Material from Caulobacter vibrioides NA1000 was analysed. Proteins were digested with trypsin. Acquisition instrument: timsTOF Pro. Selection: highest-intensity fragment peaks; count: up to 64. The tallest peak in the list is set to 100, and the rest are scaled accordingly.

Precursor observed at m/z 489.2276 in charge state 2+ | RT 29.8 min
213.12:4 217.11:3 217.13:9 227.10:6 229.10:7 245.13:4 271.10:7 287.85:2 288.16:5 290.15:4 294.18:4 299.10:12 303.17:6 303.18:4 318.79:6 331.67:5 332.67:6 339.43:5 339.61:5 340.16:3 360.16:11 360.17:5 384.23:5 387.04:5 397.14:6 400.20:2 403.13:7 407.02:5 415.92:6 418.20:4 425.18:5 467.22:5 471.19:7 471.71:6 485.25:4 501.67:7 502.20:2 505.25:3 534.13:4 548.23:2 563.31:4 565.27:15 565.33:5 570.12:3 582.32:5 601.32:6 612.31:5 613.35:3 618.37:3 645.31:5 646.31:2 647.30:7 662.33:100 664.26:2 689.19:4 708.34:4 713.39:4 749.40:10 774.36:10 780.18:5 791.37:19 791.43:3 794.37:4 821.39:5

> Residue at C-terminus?
It is arginine (R).

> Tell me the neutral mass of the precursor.
976.441 Da, from (m/z − 1.00728) × 2.

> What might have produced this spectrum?
1. WEPFDQR (99%)

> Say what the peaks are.
y2+ +QR at 303.18, y3+ +D at 418.20, y4+ +F at 565.27, y5+ +P at 662.33, y5++ at 331.67, y6+ +E at 791.37, y3-H2O+ at 400.20

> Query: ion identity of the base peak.
The signal at m/z 662.33 is annotated y5+: the last 5 residues (PFDQR), charge 1+.

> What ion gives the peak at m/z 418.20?
m/z 418.20 is y3+: the last 3 residues (DQR), charge 1+.